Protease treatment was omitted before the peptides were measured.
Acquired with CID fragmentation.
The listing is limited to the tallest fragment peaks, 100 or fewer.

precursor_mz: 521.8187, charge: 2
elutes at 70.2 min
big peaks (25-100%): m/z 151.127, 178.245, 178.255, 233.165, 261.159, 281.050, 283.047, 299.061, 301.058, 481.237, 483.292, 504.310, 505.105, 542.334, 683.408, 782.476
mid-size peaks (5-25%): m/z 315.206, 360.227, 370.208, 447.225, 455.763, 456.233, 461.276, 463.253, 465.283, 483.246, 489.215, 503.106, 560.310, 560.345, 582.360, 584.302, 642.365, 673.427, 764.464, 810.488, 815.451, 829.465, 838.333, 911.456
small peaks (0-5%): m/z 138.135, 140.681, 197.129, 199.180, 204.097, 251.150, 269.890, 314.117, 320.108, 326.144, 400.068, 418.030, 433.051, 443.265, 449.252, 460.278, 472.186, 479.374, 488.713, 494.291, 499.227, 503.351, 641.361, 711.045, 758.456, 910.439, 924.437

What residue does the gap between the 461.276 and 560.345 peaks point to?
Gap of 99.069 observed, consistent with residue mass 99.068 for valine (V).

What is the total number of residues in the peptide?
Residues: 9.

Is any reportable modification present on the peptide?
No reportable modification.

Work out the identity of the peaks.
370.21,y3 +HTL
483.29,y4 +I
582.36,y5 +V
683.41,y6 +T
782.48,y7 +V
261.16,b2 +FL
360.23,b3 +V
461.28,b4 +T
560.35,b5 +V
673.43,b6 +I
810.49,b7 +H
465.28,y4-H2O
764.46,y7-H2O
443.27,b4-H2O
542.33,b5-H2O
233.17,a2

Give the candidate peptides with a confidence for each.
1. FLVTVIHTL	99%

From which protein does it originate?
Plexin-C1 (PLXNC1, O60486), residues 1065 to 1073.

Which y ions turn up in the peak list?
y3, y4, y5, y6 and y7.

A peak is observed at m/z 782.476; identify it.
m/z 782.476 represents y7, namely the last 7 residues (VTVIHTL), charge 1+.

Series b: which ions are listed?
b2, b3, b4, b5, b6 and b7.